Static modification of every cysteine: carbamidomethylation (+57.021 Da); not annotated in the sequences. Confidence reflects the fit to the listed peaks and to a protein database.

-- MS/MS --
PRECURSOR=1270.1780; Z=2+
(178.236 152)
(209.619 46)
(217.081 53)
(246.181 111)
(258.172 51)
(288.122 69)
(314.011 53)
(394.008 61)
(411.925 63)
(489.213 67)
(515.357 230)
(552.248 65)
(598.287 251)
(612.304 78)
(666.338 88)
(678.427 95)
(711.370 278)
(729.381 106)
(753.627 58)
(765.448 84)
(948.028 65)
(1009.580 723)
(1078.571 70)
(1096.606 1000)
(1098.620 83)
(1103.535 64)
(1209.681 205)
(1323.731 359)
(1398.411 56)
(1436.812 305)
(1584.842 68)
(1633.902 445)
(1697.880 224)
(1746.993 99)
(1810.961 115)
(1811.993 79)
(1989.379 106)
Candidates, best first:
#1 VGASEATLLNM[Oxidation]LNISPFSYGLVVK, fairly high, 90%
Chemical formula: C115H187N27O35S
Calculated mass: 2538.3404 Da
Bonds covered: 11 of 23
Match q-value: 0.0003
Residues whose order the peaks leave open: V1-L8, N10-M11, P16-F17, G20-V22, V23-K24
Annotated peaks:
1096.61 → y10
1009.58 → y9
1633.90 → y15-64
1323.73 → y12
1436.81 → y13
711.37 → b8-18
598.29 → b7-18
515.36 → y5
1697.88 → y15
1209.68 → y11
1810.96 → y16
246.18 → y2
729.38 → b8
678.43 → y6
765.45 → y7
489.21 → internal NM[Oxidation]LN
552.25 → internal PFSYG
1103.54 → b11
217.08 → internal SE

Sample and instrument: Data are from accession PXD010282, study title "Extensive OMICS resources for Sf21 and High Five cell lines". The study's record names Spodoptera frugiperda and Trichoplusia ni. Proteins were subjected to digestion with trypsin. Charge deconvolution was applied to those fragments whose charge was readable.